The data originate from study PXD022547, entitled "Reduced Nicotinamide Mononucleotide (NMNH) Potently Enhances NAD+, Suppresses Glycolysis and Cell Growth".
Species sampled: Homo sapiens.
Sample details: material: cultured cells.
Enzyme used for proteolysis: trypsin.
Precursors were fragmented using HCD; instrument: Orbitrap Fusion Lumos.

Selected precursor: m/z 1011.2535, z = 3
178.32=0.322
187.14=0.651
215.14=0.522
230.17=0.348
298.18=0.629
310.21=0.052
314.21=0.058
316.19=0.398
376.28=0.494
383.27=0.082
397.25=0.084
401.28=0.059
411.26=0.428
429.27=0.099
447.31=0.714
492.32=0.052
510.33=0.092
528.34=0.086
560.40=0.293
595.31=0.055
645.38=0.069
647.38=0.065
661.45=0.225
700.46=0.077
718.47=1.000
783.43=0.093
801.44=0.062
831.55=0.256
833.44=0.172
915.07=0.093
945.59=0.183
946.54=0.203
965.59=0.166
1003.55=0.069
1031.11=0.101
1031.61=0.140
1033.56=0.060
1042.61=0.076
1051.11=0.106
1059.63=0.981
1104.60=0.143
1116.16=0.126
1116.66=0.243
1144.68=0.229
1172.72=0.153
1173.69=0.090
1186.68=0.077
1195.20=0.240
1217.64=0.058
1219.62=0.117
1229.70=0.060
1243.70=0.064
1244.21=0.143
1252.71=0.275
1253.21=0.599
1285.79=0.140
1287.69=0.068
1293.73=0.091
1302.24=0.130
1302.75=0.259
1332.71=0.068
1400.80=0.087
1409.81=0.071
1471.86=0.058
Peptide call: TLTIVDTGIGMTK[TMT6plex]ADLINNLGTIAK[TMT6plex]
Probability correct: 50%
Competing matches: TLTLVDTGIGMTK[TMT6plex]ADLINNLGTIAK[TMT6plex] (50%)
The I/L forms fit the peaks equally well.
Measured neutral mass: 3030.739 Da
Labelled peaks under the best match:
  376.28 y1
  447.31 y2
  560.40 y3
  661.45 y4
  718.47 y5
  831.55 y6
  945.59 y7
  1059.63 y8
  1172.72 y9
  1285.79 y10
  1471.86 y12
  915.07 y13++
  965.59 y14++
  1031.11 y15++
  1116.16 y17++
  1144.68 y18++
  1195.20 y19++
  1252.71 y20++
  1302.24 y21++
  215.14 b2
  316.19 b3
  429.27 b4
  528.34 b5
  801.44 b8
  700.46 y5-H2O
  1042.61 y8-NH3
  1051.11 y16-NH3++
  1186.68 y19-NH3++
  1243.70 y20-H2O++
  1244.21 y20-NH3++
  1293.73 y21-NH3++
  1400.80 y23-NH3++
  298.18 b3-H2O
  411.26 b4-H2O
  510.33 b5-H2O
  783.43 b8-H2O
  187.14 a2
  401.28 a4
  314.21 internal-TIV
  645.38 internal-TK[TMT6plex]AD
  647.38 internal-GMTK[TMT6plex]
  230.17 intact tag
  1031.61 y15++ isotope
  1116.66 y17++ isotope
  1253.21 y20++ isotope
  1302.75 y21++ isotope